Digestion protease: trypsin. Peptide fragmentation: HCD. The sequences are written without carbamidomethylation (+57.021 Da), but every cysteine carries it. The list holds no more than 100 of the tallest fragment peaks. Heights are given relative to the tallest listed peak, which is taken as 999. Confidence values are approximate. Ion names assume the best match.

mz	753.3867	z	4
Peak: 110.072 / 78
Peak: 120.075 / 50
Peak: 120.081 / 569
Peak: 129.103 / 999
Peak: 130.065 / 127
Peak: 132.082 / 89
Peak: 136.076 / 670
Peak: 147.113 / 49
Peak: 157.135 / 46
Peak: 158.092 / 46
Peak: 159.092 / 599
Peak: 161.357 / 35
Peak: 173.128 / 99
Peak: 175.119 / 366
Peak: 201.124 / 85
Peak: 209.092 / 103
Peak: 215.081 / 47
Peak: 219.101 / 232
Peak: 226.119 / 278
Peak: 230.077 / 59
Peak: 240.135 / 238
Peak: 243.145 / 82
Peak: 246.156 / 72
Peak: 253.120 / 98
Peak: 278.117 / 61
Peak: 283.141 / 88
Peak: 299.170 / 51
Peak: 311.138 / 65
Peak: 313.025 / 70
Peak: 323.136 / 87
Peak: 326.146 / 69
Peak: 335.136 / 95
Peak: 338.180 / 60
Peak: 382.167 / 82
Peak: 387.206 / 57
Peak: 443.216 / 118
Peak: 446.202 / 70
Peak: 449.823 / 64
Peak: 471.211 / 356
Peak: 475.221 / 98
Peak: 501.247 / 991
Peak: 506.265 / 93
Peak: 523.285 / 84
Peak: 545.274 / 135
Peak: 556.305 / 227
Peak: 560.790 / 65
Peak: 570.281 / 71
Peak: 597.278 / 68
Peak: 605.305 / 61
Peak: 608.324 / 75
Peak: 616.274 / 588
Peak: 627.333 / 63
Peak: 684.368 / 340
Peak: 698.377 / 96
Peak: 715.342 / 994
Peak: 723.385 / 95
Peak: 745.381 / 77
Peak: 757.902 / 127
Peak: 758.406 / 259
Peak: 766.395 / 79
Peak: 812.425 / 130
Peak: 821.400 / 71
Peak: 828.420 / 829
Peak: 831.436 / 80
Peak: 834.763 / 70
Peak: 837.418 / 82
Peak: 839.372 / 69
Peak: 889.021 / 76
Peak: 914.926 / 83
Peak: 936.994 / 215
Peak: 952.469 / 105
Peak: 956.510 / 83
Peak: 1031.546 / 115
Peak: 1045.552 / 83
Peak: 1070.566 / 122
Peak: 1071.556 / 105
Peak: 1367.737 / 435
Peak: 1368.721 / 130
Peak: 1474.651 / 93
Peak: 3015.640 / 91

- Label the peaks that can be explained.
  imm(F) (120.081), imm(Y) (136.076), y1-NH3 (158.092), imm(W) (159.092), int. SL-CO (173.128), y1 (175.119), int. SL (201.124), b2 (230.077), int. NK (243.145), int. YF-CO (283.141), int. YF (311.138), int. GNY (335.136), y2 (338.180), y3 (501.247), int. WTEK (545.274), y4 (616.274), y10-NH3++ (627.333), y11++ (684.368), y5 (715.342), y12++ (757.902), y6 (828.420), b21+++ (837.418), b7 (839.372), y15++ (936.994), b8 (952.469), y7 (956.510), y8 (1070.566), y11 (1367.737)

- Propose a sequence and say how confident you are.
  #1 DNKGNYFLWTEKFPSLNKLVDYYR: 0.99

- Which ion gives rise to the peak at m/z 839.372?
  m/z 839.372 is assigned as b7, that is, the first 7 residues (DNKGNYF), charge 1+.

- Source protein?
  GRB2-related adapter protein 2 (GRAP2, O75791), residues 110 to 133.

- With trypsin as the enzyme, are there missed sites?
  3, C-terminal to K3, K12 and K18.

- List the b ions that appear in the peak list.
  b2, b7, b8 and b21.